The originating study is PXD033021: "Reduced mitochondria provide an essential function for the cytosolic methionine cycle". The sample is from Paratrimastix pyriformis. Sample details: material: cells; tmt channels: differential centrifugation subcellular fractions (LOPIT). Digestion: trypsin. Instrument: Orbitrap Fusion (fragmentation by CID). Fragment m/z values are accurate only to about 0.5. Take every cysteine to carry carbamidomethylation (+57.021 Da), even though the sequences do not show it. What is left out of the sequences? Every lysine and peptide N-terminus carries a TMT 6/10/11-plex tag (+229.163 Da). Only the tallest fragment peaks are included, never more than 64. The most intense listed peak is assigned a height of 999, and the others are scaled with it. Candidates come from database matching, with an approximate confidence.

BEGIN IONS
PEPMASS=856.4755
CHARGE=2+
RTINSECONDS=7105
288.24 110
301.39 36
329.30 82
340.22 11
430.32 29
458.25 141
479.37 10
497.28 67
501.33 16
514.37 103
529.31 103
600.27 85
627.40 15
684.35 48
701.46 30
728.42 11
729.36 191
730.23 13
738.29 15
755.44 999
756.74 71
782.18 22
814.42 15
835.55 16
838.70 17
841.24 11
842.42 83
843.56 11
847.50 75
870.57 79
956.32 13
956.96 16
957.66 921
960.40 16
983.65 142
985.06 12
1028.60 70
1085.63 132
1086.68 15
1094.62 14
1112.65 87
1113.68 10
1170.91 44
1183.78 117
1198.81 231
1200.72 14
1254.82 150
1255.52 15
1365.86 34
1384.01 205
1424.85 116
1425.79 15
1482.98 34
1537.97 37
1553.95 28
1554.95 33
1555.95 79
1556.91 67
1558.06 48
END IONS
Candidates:
  VEAAQ(+0.98)LDAGLPELR, probability 0.99
Modifications: deamidation on Q5; Calculated mass: 1710.9355 Da; Precursor error: +0.5 ppm; Share of listed intensity explained: 88%; Cleavages seen: 12 of 13; From protein: Phosphoglycerate dehydrogenase (PAPYR_6384, A0ABQ8UHT1); Organism: Paratrimastix pyriformis; Stretches of unproven order: P11-E12
Explained peaks: 288.24 -> y2 | 301.39 -> a1 | 329.30 -> b1 | 430.32 -> a2 | 458.25 -> b2 | 497.28 -> y4-NH3 | 514.37 -> y4 | 529.31 -> b3 | 600.27 -> b4 | 627.40 -> y5 | 684.35 -> y6 | 701.46 -> a5 | 729.36 -> b5 | 730.23 -> b5 isotope | 755.44 -> y7 | 842.42 -> b6 | 843.56 -> b6 isotope | 847.50 -> precursor-H2O 2+ | 870.57 -> y8 | 957.66 -> b7 | 983.65 -> y9 | 1028.60 -> b8 | 1085.63 -> b9 | 1086.68 -> b9 isotope | 1112.65 -> y10 | 1113.68 -> y10 isotope | 1183.78 -> y11 | 1198.81 -> b10 | 1254.82 -> y12 | 1365.86 -> y13-H2O | 1384.01 -> y13 | 1424.85 -> b12 | 1425.79 -> b12 isotope | 1537.97 -> b13